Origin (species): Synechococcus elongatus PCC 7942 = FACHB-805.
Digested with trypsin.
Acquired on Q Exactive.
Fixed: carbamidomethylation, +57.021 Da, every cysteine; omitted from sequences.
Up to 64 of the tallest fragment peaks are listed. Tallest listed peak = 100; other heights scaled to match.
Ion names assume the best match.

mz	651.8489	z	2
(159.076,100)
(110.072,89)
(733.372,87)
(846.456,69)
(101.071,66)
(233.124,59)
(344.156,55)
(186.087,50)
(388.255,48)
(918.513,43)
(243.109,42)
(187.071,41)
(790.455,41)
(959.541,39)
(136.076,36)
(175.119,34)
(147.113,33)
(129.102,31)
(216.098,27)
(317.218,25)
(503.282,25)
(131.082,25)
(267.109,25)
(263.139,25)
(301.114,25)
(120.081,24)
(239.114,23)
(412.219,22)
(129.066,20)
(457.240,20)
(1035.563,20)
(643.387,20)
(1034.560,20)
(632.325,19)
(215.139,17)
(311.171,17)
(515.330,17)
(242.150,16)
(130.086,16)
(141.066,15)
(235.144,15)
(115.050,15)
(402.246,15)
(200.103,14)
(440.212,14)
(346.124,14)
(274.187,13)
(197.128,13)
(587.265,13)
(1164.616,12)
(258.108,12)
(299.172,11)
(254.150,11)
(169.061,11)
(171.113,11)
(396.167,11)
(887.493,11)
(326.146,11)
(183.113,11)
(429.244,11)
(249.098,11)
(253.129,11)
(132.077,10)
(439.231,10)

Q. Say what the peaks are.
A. y_1+ 147.113; y_3+ 317.218; y_4+ 388.255; y_5+ 503.282; y_6+ 632.325; y_7+ 733.372; y_8+ 846.456; y_9+ 959.541; b_2+ 159.076; b_3+ 216.098; b_4+ 344.156; b_5+ 457.240; y_1-H2O+ 129.102; y_1-NH3+ 130.086; b_2-H2O+ 141.066; b_4-H2O+ 326.146; b_5-H2O+ 439.231; b_5-NH3+ 440.212; a_2+ 131.082; a_5+ 429.244; AGL internal 242.150; GGQ internal 243.109; GQL internal 299.172; TED internal 346.124; Imm-Q 101.071

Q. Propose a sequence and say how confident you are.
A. TGGQLITEDAGLK [very strong]

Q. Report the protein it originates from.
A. Chaperonin GroEL (groEL, P22879), residues 295 to 307 (other genes whose proteins hold it: 1).

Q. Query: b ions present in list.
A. b2, b3, b4 and b5.

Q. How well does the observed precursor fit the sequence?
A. The calculated m/z is 651.8486, so the error is +0.4 ppm.

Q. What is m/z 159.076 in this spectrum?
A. mz=159.076; ion=b_2+; description=the first 2 residues (TG), charge 1+